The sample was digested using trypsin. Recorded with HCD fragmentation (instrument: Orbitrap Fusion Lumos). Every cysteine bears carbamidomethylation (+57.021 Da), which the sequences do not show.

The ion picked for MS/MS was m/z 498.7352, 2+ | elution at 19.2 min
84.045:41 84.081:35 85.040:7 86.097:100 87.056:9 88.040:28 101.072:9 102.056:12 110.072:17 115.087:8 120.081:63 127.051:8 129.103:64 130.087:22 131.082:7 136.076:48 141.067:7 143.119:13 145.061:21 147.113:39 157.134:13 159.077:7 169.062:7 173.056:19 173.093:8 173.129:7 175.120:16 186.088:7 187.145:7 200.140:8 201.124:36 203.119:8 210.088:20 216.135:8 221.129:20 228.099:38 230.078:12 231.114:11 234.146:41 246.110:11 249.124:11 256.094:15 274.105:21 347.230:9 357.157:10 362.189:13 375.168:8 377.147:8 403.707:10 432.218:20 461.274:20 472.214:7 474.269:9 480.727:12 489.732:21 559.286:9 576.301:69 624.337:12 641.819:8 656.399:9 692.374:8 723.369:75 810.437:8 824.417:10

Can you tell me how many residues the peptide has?
Residues: 9.

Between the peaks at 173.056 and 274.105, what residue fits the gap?
Between the peaks lies a gap of 101.049, matching threonine (T), for which the residue mass is 101.048.

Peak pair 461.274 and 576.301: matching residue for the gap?
The residue mass of aspartate (D) is 115.027, which matches the gap of 115.027.

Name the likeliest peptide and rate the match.
1) DGTFDNLSK, probability 99%

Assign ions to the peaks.
86.097 imm L/I, 723.369 y(6), 576.301 y(5), 129.103 y(1)-H2O, 120.081 imm F, 234.146 y(2), 147.113 y(1), 201.124 int LS, 84.081 imm K-NH3, 88.040 a(1), 130.087 y(1)-NH3, 489.732 p-H2O++, 274.105 b(3), 145.061 a(2), 221.129 int TF-CO, 461.274 y(4), 432.218 y(8)-H2O++, 173.056 b(2), 256.094 b(3)-H2O, 362.189 y(6)++, 230.078 int DN, 249.124 int TF, 246.110 a(3), 231.114 int TF-H2O, 824.417 y(7), 403.707 y(7)-H2O++, 87.056 imm N, 347.230 y(3), 377.147 int FDN, 216.135 y(2)-H2O, 159.077 int GT, 141.067 int GT-H2O, 173.129 int LS-CO, 131.082 int GT-CO